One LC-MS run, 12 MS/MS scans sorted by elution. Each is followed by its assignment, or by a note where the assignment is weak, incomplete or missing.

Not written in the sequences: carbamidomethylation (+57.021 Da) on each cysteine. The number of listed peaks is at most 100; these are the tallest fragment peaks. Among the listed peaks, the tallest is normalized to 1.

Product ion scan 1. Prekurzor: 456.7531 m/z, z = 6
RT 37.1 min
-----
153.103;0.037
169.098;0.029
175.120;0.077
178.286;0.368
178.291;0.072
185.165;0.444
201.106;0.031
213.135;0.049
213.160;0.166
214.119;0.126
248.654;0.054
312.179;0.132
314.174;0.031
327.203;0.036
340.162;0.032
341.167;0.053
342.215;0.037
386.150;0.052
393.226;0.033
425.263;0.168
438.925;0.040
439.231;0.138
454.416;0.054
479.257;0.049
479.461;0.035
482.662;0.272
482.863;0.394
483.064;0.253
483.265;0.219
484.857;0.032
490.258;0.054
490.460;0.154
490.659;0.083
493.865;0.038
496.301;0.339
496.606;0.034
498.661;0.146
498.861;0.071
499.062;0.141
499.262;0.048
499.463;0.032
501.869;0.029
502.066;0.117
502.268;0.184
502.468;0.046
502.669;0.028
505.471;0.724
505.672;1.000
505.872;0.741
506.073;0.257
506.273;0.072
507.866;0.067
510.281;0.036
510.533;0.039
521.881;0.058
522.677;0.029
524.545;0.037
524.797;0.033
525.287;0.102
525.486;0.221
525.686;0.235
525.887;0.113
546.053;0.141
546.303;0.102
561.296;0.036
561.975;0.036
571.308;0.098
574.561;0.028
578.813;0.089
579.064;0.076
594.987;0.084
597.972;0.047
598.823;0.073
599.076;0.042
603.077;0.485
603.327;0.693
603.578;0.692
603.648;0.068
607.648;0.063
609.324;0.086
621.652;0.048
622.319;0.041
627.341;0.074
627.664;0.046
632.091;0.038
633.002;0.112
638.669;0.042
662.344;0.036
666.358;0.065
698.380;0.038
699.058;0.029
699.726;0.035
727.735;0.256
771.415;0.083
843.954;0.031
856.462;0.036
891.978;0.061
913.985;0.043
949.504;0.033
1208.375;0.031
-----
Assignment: IVNPMSHLVRPDRPISPQAMAIHR
Match confidence: very likely, 90%
Monoisotopic mass: 2734.4636 Da
Bond coverage: 10 of 23
What each peak is:
ion	m/z
y1	175.120
y2	312.179
y3	425.263
y3++	213.135
y4	496.301
y4++	248.654
y5	627.341
y5++	314.174
y6	698.380
y19+++	727.735
y20+++	771.415
b2	213.160
b3	327.203
a2	185.165

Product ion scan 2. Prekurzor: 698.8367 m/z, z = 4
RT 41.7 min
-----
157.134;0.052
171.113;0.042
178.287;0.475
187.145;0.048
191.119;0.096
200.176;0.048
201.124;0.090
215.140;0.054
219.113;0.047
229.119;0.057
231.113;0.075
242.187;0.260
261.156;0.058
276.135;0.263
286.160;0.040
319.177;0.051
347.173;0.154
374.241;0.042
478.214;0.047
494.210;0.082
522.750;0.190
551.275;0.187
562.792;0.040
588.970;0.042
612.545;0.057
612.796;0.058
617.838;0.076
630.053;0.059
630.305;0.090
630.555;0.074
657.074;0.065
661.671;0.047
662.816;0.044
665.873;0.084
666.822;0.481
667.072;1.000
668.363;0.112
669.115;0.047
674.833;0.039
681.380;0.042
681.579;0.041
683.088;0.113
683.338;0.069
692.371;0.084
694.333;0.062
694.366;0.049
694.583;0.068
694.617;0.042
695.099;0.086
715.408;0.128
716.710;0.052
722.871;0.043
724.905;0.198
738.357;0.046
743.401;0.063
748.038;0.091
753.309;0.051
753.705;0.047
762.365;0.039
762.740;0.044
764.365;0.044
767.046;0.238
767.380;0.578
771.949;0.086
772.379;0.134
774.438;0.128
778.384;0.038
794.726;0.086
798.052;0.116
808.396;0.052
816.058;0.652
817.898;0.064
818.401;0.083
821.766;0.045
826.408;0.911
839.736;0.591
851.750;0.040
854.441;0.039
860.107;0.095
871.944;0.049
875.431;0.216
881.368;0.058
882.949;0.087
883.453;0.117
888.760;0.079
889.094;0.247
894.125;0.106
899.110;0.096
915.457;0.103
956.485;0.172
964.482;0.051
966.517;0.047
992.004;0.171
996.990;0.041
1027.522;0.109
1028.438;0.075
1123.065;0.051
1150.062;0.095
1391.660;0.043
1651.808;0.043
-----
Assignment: GAFAM[Oxidation]GGMAAFIPSKDEEHNNQVLNK
Match confidence: likely, 75%
Could also be: GAFAMGGM[Oxidation]AAFIPSKDEEHNNQVLNK (long shot, 20%)
What each peak is (first sequence):
ion	m/z
y2	261.156
y3	374.241
y6	715.408
y8	966.517
y14	1651.808
y14++	826.408
y14+++	551.275
y15++	882.949
y15+++	588.970
y16++	956.485
y17++	992.004
y17+++	661.671
y18++	1027.522
y20+++	748.038
y21++	1150.062
y21+++	767.046
y22+++	816.058
y23+++	839.736
y23++++	630.053
y24+++	888.760
y24++++	666.822
b3	276.135
b4	347.173
b5	494.210
b10	881.368
b11	1028.438
y14-NH3++	817.898
a4	319.177
parent-H2O++++	694.333
parent-NH3++++	694.583
y23++++ iso1	630.305
y23++++ iso2	630.555
y24++++ iso1	667.072
y21+++ iso1	767.380
y14-NH3++ iso1	818.401
y15++ iso1	883.453

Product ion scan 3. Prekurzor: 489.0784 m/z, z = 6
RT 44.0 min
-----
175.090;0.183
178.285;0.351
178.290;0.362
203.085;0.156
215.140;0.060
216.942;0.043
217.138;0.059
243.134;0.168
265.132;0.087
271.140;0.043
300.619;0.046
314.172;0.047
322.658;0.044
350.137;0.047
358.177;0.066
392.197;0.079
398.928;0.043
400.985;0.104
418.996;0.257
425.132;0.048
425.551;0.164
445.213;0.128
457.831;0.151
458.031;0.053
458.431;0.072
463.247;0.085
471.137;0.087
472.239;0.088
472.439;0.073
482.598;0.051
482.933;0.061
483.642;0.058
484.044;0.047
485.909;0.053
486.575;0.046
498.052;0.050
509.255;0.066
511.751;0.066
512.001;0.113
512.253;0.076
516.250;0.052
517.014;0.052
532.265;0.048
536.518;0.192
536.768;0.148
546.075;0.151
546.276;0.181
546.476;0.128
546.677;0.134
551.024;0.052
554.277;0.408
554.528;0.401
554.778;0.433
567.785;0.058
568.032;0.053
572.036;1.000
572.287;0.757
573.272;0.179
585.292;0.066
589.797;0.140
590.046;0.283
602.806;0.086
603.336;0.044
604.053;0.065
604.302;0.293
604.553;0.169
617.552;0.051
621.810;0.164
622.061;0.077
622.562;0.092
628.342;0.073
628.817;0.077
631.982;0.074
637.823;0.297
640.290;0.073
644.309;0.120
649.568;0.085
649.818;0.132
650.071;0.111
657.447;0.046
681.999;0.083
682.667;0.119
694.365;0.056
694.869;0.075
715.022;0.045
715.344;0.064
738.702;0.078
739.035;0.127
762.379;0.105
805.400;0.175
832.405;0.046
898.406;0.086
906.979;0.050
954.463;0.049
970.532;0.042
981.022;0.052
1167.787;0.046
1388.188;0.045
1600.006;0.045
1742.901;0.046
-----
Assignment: AMIEAGAAAVHFEDQLASVKKCGHM[Oxidation]GGK
Match confidence: very likely, 90%
Monoisotopic mass: 2928.4045 Da
Bond coverage: 11 of 27
What each peak is:
ion	m/z
y11++	602.806
y13++	694.869
y17++	954.463
y20+++	739.035
y23+++	805.400
b2	203.085
b4	445.213
b5	516.250
b6	573.272
b7	644.309
b8	715.344
b11++	511.751
b12++	585.292
b13++	649.818
b18-NH3++	898.406
a2	175.090
b11++ iso1	512.253

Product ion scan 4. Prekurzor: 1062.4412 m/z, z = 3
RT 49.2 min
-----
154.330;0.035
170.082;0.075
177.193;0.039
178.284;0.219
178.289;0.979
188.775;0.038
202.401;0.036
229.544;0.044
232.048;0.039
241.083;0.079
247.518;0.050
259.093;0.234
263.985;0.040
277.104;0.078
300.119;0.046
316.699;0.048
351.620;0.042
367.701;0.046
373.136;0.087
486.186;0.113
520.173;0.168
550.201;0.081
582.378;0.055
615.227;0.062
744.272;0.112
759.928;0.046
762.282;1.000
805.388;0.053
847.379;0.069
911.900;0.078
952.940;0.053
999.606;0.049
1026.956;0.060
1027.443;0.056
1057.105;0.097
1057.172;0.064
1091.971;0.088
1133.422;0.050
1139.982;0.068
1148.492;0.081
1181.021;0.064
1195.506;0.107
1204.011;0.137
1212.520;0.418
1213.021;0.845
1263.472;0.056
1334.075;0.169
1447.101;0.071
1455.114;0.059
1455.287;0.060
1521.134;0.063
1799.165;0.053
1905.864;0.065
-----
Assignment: DGEAM[Oxidation]PIENHLQLNDETEENQPDSGEEE
Match confidence: very likely, 90%
Monoisotopic mass: 3184.2899 Da
Bond coverage: 9 of 27
What each peak is:
ion	m/z
y2	277.104
y5	550.201
y7	762.282
y10	1133.422
b4	373.136
b5	520.173
b15++	847.379
b16++	911.900
b18++	1026.956
b20++	1148.492
b21++	1212.520
b26++	1455.114
y2-H2O	259.093
y7-H2O	744.272
b20-NH3++	1139.982
b21-NH3++	1204.011
int PDS	300.119
int PDSGE	486.186
int PDSGEE	615.227
b21++ iso1	1213.021

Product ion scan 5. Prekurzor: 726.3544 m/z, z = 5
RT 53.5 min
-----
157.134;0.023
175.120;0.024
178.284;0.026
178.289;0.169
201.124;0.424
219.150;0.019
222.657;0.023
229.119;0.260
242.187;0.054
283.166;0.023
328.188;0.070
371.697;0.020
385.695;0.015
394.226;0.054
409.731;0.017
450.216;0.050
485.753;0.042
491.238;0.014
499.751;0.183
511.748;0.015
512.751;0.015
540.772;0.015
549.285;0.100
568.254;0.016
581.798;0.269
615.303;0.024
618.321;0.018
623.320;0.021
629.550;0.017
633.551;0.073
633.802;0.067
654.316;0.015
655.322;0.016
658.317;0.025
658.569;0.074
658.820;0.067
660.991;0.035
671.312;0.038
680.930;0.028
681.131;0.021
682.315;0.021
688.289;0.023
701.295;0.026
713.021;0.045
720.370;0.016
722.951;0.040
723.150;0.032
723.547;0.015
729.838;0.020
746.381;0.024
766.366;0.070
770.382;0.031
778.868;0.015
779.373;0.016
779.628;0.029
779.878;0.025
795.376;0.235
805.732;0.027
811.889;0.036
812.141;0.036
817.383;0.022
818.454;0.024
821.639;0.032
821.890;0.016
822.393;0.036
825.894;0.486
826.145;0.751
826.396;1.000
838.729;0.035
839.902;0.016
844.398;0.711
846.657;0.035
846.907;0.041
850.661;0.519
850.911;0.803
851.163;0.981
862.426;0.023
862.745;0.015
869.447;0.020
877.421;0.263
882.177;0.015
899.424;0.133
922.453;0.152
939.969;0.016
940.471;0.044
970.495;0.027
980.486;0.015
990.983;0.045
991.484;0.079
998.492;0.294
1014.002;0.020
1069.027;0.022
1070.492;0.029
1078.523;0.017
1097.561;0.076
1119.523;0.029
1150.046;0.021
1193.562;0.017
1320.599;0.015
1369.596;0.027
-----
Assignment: DLVGERDNVVFSCGVHPLNQNDPYDVEDLRR
Match confidence: near certain, 99%
Monoisotopic mass: 3626.7172 Da
Bond coverage: 15 of 30
What each peak is:
ion	m/z
y1	175.120
y3++	222.657
y6++	394.226
y9++	581.798
y13++	817.383
y15++	922.453
y15+++	615.303
y16++	990.983
y16+++	660.991
y18++	1069.027
y18+++	713.021
y19+++	766.366
y20+++	795.376
y21+++	844.398
y22+++	877.421
b2	229.119
b3	328.188
b8	899.424
b8++	450.216
b9	998.492
b9++	499.751
b10	1097.561
b10++	549.285
b9-H2O	980.486
b9-NH3++	491.238
b10-NH3++	540.772
a2	201.124
a9	970.495
parent-NH3^5	722.951
int PLNQND	682.315
parent-NH3^5 iso1	723.150
y16++ iso1	991.484

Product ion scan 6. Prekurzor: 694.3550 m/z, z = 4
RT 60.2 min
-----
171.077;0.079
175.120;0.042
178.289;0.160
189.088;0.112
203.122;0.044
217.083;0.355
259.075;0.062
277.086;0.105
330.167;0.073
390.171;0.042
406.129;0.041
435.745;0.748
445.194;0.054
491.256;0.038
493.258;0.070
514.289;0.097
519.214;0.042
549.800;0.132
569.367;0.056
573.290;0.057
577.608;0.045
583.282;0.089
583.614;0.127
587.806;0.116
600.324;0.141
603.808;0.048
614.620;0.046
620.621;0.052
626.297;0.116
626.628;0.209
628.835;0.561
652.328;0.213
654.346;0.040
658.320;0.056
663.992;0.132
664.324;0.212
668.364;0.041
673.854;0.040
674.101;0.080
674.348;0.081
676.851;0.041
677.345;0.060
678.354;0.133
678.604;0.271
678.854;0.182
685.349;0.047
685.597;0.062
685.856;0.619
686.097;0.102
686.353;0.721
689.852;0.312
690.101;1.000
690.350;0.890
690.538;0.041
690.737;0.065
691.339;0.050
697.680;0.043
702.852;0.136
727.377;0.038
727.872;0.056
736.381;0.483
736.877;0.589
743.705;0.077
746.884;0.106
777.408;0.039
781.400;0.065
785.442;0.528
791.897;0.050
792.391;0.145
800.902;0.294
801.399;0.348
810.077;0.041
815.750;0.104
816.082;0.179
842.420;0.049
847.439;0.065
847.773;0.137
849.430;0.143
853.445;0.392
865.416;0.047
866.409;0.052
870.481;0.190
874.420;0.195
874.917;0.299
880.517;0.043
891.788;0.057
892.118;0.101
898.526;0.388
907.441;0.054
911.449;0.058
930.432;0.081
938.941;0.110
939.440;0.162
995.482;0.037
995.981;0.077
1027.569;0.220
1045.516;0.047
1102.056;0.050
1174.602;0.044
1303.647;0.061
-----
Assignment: TDLDKLVIEM[Oxidation]ETNGTIDPEEAIRR
Match confidence: near certain, 99%
Monoisotopic mass: 2773.3804 Da
Bond coverage: 17 of 23
What each peak is:
ion	m/z
y1	175.120
y7	870.481
y7++	435.745
y8++	493.258
y9++	549.800
y10++	600.324
y11++	628.835
y12++	685.856
y13++	736.381
y13+++	491.256
y14++	800.902
y15++	874.420
y15+++	583.282
y16++	938.941
y16+++	626.297
y17++	995.482
y17+++	663.992
y20+++	777.408
y21+++	815.750
y22+++	853.445
y23+++	891.788
b2	217.083
b3	330.167
b4	445.194
b5	573.290
b7	785.442
b8	898.526
b9	1027.569
b9++	514.289
b10	1174.602
b10++	587.806
b11	1303.647
b11++	652.328
b12++	702.852
y12-H2O++	676.851
y12-NH3++	677.345
y13-H2O++	727.377
y13-NH3++	727.872
y14-H2O++	791.897
y14-NH3++	792.391
y15-CH4SO++	842.420
y15-H2O++	865.416
y16-NH3++	930.432
b6-H2O	668.364
b8-H2O	880.517
a2	189.088
parent-CH4SO++++	678.354
parent-H2O++++	689.852
parent-NH3++++	690.101
int EM[Oxidation]-H2O	259.075
int EM[Oxidation]	277.086
int IEM[Oxidation]	390.171
int EM[Oxidation]E	406.129
int IEM[Oxidation]E	519.214
y15+++ iso1	583.614
y16+++ iso1	626.628
y17+++ iso1	664.324
parent-CH4SO++++ iso1	678.604
parent-CH4SO++++ iso2	678.854
y12++ iso1	686.353
parent-NH3++++ iso1	690.350
y13++ iso1	736.877
y14++ iso1	801.399
y21+++ iso1	816.082
y15++ iso1	874.917
y23+++ iso1	892.118
y16++ iso1	939.440
y17++ iso1	995.981

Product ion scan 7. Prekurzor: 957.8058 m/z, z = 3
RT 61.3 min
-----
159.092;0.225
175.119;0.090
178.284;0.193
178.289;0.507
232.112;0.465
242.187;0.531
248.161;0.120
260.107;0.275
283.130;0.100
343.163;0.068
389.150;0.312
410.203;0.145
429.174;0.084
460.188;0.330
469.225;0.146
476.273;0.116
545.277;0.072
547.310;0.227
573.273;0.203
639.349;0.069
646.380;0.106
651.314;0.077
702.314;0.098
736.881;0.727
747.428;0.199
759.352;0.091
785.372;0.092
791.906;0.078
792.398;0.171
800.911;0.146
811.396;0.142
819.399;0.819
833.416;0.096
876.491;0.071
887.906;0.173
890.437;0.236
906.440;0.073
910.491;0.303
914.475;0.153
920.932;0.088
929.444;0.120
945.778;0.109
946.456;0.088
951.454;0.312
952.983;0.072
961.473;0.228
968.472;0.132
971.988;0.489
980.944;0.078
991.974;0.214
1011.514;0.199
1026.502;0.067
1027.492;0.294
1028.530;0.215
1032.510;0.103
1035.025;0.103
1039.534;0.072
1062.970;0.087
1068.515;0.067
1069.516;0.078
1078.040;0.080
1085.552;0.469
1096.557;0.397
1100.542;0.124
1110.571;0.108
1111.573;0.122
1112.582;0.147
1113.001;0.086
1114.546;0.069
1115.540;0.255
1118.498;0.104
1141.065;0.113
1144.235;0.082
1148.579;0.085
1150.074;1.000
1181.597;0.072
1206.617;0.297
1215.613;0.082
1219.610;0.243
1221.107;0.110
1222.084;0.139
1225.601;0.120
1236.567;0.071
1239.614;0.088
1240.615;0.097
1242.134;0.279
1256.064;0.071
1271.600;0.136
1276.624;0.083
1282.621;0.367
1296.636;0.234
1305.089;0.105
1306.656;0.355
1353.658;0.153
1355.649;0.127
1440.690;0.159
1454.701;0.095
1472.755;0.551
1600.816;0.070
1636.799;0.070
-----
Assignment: CVEAIENIDNIQPGVAHSIGDSLTYR
Match confidence: near certain, 99%
Monoisotopic mass: 2870.3869 Da
Bond coverage: 16 of 25
What each peak is:
ion	m/z
y1	175.119
y5	639.349
y7	811.396
y9	1011.514
y10	1148.579
y11	1219.610
y14	1472.755
y14++	736.881
y15	1600.816
y15++	800.911
y17++	914.475
y18++	971.988
y19++	1028.530
y20++	1085.552
y21++	1150.074
y22++	1206.617
y23++	1242.134
y24++	1306.656
b2	260.107
b3	389.150
b4	460.188
b5	573.273
b6	702.314
b8	929.444
b11	1271.600
y15-H2O++	791.906
y15-NH3++	792.398
y21-H2O++	1141.065
a2	232.112
a5	545.277
int NID	343.163

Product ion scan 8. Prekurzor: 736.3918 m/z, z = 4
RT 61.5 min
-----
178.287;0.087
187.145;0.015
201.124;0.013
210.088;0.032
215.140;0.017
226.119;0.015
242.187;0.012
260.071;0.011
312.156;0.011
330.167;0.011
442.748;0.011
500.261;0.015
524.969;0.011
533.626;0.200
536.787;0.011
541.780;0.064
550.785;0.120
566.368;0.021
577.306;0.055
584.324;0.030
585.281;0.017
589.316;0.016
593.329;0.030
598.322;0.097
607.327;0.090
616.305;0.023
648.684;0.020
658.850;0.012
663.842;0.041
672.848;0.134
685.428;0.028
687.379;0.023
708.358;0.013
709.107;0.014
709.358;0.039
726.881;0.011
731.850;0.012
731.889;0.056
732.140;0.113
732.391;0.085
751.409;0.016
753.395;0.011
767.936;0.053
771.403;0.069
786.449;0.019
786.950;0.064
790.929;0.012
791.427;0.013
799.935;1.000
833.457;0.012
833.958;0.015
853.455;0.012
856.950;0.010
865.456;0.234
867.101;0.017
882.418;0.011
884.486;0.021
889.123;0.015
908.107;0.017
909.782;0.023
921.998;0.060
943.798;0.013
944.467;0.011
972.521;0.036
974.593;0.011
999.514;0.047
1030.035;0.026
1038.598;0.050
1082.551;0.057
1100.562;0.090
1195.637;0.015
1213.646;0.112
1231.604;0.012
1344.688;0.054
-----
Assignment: ERLSLGDLDTLMPQDM[Oxidation]INAKPISAAVK
Match confidence: very likely, 90%
Monoisotopic mass: 2941.5253 Da
Bond coverage: 9 of 26
What each peak is:
ion	m/z
y7	685.428
y13++	687.379
y14++	751.409
y15++	799.935
y15+++	533.626
y16++	865.456
y16+++	577.306
y17++	921.998
y18++	972.521
y18+++	648.684
y19++	1030.035
b7	771.403
b8	884.486
b8++	442.748
b9	999.514
b9++	500.261
b10	1100.562
b10++	550.785
b11	1213.646
b11++	607.327
b12	1344.688
b12++	672.848
y15-CH4SO++	767.936
y15-H2O++	790.929
y15-NH3++	791.427
y16-CH4SO++	833.457
y16-NH3++	856.950
b7-H2O	753.395
b10-H2O	1082.551
b10-H2O++	541.780
b11-H2O	1195.637
b11-H2O++	598.322
b12-H2O++	663.842
parent-H2O++++	731.889
parent-NH3++++	732.140
int TL-CO	187.145
int LS	201.124
int TL	215.140
int PQ	226.119
int LDT-H2O	312.156
int LDT	330.167
parent-NH3++++ iso1	732.391
y16-CH4SO++ iso1	833.958

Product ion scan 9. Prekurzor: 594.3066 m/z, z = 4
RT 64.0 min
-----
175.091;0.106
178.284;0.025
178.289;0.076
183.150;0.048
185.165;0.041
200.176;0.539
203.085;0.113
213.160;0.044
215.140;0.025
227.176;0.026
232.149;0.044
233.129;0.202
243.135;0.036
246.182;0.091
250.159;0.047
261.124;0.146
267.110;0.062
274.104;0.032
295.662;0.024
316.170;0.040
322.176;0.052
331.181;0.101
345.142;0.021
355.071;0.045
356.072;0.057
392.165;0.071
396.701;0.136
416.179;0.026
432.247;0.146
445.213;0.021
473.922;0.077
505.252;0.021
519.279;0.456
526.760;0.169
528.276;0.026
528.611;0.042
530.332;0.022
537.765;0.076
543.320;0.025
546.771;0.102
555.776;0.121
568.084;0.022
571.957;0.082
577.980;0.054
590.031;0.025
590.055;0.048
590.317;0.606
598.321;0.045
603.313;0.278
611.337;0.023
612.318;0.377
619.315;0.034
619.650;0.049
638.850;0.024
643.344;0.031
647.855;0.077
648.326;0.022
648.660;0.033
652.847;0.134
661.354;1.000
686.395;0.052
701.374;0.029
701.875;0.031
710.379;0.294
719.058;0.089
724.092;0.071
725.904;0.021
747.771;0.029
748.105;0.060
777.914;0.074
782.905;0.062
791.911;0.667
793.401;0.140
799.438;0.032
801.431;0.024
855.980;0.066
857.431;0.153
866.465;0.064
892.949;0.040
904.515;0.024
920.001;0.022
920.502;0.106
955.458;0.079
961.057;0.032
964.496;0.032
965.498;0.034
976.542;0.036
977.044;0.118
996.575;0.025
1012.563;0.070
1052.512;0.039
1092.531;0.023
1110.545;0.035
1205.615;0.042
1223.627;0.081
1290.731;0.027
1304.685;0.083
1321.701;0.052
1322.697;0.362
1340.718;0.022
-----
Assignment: EHTLFMHLTLVPYMAASGEVK
Match confidence: near certain, 99%
Monoisotopic mass: 2373.1861 Da
Bond coverage: 12 of 20
What each peak is:
ion	m/z
y2	246.182
y4	432.247
y5	519.279
y6	590.317
y6++	295.662
y7	661.354
y7++	331.181
y8++	396.701
y9	955.458
y10	1052.512
y10++	526.760
b2	267.110
b8++	505.252
b9	1110.545
b9++	555.776
b10	1223.627
b10++	612.318
b11	1322.697
b12++	710.379
b12+++	473.922
b13++	791.911
b13+++	528.276
b14++	857.431
b14+++	571.957
b15++	892.949
b16+++	619.315
b17+++	648.326
y7-H2O	643.344
y7-H2O++	322.176
b9-H2O	1092.531
b9-H2O++	546.771
b10-H2O	1205.615
b10-H2O++	603.313
b11-H2O	1304.685
b11-H2O++	652.847
b12-H2O++	701.374
b13-H2O++	782.905
parent-NH3++++	590.055
int MA-CO	175.091
int LV-CO	185.165
int MA	203.085
int LV	213.160
int TL	215.140
int PY-CO	233.129
int PY	261.124
int SGE	274.104
int ASGE	345.142
int PYM	392.165
int FMH	416.179
b13+++ iso1	528.611
b16+++ iso1	619.650
b17+++ iso1	648.660
b12-H2O++ iso1	701.875

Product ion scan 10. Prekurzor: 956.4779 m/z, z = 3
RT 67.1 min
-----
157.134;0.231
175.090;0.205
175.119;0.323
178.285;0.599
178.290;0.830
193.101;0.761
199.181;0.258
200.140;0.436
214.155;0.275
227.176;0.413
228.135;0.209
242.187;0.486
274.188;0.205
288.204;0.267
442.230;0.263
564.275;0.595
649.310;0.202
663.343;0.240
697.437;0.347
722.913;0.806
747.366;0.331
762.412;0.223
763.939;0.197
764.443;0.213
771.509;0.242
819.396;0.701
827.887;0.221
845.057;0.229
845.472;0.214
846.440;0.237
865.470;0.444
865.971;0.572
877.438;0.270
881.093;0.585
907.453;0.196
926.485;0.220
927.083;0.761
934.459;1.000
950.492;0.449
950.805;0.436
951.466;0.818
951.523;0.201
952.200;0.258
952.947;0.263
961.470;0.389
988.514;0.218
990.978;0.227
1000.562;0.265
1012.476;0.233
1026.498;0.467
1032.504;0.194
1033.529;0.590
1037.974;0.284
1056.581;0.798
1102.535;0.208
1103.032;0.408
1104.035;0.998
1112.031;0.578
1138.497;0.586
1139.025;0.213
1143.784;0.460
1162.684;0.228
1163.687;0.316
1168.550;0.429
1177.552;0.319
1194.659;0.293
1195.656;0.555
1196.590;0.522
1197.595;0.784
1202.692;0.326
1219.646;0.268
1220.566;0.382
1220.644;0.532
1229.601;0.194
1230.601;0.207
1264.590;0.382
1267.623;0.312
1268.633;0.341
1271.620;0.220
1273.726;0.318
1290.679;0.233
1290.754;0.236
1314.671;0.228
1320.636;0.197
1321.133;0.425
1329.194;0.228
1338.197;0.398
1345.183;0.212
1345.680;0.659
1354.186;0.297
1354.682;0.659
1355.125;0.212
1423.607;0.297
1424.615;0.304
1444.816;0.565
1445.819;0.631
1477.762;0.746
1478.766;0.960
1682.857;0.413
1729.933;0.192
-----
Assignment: NIVDGNHQMEPGMPESFNVLLKEIR
Match confidence: very likely, 90%
Monoisotopic mass: 2866.4106 Da
Bond coverage: 7 of 24
What each peak is:
ion	m/z
y1	175.119
y2	288.204
y6	771.509
y12	1444.816
y12++	722.913
y15	1729.933
y15++	865.470
b2	228.135
b4	442.230
b10	1138.497
b13	1423.607
a2	200.140
parent-NH3+++	950.805
y15++ iso1	865.971
b13 iso1	1424.615
y12 iso1	1445.819

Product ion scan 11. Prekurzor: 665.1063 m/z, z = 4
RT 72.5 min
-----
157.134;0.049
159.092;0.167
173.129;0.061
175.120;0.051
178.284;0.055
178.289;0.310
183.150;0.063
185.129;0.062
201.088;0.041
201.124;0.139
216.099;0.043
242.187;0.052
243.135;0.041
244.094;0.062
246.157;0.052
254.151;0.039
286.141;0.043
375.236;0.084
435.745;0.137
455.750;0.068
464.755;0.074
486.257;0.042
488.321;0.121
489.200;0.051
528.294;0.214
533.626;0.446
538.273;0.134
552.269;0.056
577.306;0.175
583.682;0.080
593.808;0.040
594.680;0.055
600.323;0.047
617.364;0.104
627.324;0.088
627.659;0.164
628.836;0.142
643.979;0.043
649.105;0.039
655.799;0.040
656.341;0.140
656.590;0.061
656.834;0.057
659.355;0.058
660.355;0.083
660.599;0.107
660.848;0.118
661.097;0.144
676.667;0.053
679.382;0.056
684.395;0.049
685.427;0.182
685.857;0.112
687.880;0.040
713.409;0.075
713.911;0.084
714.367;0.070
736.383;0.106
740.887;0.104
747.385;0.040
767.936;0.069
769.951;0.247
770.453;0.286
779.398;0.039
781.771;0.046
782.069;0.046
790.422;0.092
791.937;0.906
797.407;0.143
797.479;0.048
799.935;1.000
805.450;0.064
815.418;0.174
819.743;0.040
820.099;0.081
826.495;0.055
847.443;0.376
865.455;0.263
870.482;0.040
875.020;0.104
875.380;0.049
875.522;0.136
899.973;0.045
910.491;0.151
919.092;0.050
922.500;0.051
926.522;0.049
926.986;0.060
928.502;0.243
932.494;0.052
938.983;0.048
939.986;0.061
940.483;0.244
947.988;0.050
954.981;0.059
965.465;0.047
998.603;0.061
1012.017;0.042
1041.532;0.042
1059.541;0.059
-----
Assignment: LSLGDLDTLM[Oxidation]PQDMINAKPISAAVK
Match confidence: toss-up, 45%
Could also be: LSLGDLDTLMPQDM[Oxidation]INAKPISAAVK (toss-up, 45%)
What each peak is (first sequence):
ion	m/z
y7	685.427
y10	998.603
y13++	679.382
y15++	791.937
y15+++	528.294
y16++	865.455
y16+++	577.306
y22+++	782.069
b2	201.124
b5	486.257
b7	714.367
b8	815.418
b9	928.502
b8-H2O	797.407
b9-H2O	910.491
a2	173.129
parent-CH4SO++++	649.105
parent-H2O++++	660.599
parent-NH3++++	660.848
int LGD	286.141
parent-NH3++++ iso1	661.097

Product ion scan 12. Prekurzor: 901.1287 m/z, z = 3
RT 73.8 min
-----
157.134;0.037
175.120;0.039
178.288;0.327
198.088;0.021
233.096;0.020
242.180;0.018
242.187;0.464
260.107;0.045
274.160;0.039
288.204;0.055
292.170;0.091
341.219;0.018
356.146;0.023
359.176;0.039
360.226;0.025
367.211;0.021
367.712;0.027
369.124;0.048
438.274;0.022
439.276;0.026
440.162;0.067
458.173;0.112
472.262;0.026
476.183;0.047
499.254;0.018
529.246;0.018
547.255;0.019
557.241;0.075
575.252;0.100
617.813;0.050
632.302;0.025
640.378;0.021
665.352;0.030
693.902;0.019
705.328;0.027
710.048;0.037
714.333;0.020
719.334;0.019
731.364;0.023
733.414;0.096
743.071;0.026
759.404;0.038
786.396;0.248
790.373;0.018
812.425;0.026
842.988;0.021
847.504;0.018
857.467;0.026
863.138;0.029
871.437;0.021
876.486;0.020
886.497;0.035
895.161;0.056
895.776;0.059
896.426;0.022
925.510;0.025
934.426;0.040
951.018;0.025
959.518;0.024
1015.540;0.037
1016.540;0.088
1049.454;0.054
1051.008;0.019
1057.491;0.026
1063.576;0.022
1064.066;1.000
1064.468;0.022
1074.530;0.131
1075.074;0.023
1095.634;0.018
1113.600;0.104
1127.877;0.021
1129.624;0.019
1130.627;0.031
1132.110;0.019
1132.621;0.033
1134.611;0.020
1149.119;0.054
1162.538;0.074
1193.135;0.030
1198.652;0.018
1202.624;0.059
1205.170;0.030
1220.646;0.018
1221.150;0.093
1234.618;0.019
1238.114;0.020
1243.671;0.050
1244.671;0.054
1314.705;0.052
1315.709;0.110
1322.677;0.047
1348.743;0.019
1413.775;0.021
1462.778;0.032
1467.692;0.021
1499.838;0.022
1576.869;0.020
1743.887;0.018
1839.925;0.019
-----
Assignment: EMGSAVPEEPVLFIKPETALCDLR
Match confidence: near certain, 99%
Monoisotopic mass: 2700.3503 Da
Bond coverage: 13 of 23
What each peak is:
ion	m/z
y1	175.120
y2	288.204
y9	1074.530
y10	1202.624
y11	1315.709
y12	1462.778
y15++	886.497
y16++	951.018
y17++	1015.540
y18++	1064.066
y19++	1113.600
y20++	1149.119
y22++	1221.150
b5	476.183
b6	575.252
b5-H2O	458.173
b6-H2O	557.241
a2	233.096
a6	547.255
int PEE	356.146
int PEEPVL	665.352

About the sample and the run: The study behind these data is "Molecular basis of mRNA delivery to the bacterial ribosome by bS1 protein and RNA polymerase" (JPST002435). Sample source (organism): Escherichia coli. The sample: fraction: peptide SEC fraction 7. Digestion protease: trypsin. Mass spectrometer: Orbitrap Fusion Lumos. Fragmentation method: HCD.